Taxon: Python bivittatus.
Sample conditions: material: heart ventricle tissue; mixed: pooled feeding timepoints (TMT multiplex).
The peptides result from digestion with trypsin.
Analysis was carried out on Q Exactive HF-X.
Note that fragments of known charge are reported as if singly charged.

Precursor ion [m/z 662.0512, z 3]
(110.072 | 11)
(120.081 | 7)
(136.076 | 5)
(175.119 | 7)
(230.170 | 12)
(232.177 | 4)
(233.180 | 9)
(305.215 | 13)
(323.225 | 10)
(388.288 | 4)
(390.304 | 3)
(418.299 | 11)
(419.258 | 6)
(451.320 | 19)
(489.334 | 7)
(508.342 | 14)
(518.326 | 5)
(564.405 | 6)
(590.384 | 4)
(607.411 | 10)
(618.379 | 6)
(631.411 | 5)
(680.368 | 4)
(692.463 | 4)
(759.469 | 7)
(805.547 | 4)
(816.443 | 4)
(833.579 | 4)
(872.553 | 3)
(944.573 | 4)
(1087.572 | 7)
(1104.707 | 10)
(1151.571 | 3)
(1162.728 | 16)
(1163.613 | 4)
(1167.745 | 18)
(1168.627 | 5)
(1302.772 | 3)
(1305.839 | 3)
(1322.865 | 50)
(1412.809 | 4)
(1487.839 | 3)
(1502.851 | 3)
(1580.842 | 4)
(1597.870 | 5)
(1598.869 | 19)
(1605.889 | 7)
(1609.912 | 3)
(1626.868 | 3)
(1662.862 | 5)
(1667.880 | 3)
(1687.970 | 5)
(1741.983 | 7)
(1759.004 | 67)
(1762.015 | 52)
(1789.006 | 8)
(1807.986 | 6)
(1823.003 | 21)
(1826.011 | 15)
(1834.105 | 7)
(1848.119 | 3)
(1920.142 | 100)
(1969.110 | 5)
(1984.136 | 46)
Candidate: (tmtpro)-LAEM(ox)DRDLIVGK(tmtpro) [0.90]
Mods: a TMTpro tag on the N-terminus, oxidation on M4 and a TMTpro tag on K12; Calculated mass: 1983.1320 Da; Mass error: -0.1 ppm; Matched intensity: 24%; Observed mass: 1983.132 Da
Peak annotations:
(110.072 | 11) <?>
(120.081 | 7) <?>
(136.076 | 5) <?>
(175.119 | 7) <?>
(230.170 | 12) <?>
(232.177 | 4) <?>
(233.180 | 9) <?>
(305.215 | 13) <cleaved tag>
(323.225 | 10) <?>
(388.288 | 4) <?>
(390.304 | 3) <a(1)>
(418.299 | 11) <b(1)>
(419.258 | 6) <?>
(451.320 | 19) <y(1)>
(489.334 | 7) <b(2)>
(508.342 | 14) <y(2)>
(518.326 | 5) <?>
(564.405 | 6) <?>
(590.384 | 4) <a(3)>
(607.411 | 10) <y(3)>
(618.379 | 6) <b(3)>
(631.411 | 5) <?>
(680.368 | 4) <b(9)-H2O 2+>
(692.463 | 4) <?>
(759.469 | 7) <?>
(805.547 | 4) <?>
(816.443 | 4) <b(5)-CH4SO>
(833.579 | 4) <y(5)>
(872.553 | 3) <?>
(944.573 | 4) <?>
(1087.572 | 7) <b(7)-CH4SO>
(1104.707 | 10) <y(7)>
(1151.571 | 3) <b(7)>
(1162.728 | 16) <?>
(1163.613 | 4) <?>
(1167.745 | 18) <?>
(1168.627 | 5) <?>
(1302.772 | 3) <y(9)-CH4SO>
(1305.839 | 3) <?>
(1322.865 | 50) <?>
(1412.809 | 4) <b(10)-CH4SO>
(1487.839 | 3) <?>
(1502.851 | 3) <y(11)-CH4SO>
(1580.842 | 4) <?>
(1597.870 | 5) <?>
(1598.869 | 19) <?>
(1605.889 | 7) <?>
(1609.912 | 3) <?>
(1626.868 | 3) <?>
(1662.862 | 5) <?>
(1667.880 | 3) <?>
(1687.970 | 5) <?>
(1741.983 | 7) <?>
(1759.004 | 67) <?>
(1762.015 | 52) <?>
(1789.006 | 8) <?>
(1807.986 | 6) <?>
(1823.003 | 21) <?>
(1826.011 | 15) <?>
(1834.105 | 7) <?>
(1848.119 | 3) <?>
(1920.142 | 100) <?>
(1969.110 | 5) <?>
(1984.136 | 46) <precursor>